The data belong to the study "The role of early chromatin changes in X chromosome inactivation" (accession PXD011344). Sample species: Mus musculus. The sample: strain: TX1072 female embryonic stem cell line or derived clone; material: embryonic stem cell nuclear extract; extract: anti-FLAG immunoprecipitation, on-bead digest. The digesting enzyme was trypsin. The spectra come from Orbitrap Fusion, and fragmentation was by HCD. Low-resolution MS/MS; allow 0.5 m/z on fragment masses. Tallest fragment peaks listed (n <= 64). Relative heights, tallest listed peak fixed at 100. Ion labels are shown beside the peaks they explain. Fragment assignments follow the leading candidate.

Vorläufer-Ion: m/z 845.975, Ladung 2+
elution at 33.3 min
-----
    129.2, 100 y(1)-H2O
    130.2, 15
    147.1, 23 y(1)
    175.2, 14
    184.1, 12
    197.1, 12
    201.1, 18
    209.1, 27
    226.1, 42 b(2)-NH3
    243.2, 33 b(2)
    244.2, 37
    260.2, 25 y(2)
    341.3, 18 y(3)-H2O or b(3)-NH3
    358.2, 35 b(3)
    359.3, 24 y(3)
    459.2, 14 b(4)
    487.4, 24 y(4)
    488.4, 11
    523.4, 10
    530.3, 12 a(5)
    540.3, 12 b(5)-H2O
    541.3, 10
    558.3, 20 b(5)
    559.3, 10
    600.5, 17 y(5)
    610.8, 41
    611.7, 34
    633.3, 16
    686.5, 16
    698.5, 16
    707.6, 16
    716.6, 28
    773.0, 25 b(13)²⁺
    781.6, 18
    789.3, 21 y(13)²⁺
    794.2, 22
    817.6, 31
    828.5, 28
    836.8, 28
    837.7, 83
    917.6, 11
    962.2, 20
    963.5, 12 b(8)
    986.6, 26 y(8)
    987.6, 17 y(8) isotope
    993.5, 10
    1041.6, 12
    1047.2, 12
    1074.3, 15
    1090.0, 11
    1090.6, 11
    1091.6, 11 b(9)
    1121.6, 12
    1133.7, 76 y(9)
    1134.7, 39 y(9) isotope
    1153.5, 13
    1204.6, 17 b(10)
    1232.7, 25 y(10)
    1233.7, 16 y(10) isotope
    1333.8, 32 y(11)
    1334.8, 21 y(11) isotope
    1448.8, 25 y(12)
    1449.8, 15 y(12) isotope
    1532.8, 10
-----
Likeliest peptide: NKDTVFEEQIKVLK
Conf.: 0.99
Modified residues: none | Share of listed intensity explained: 53% | Cleavages seen: 12 of 13 | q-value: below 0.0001 | Protein match: Unconventional myosin-Va (Myo5a, Q99104) | Residues: 568-581 | Species: Mus musculus | Measured neutral mass: 1689.935 Da | Stretches of unproven order: none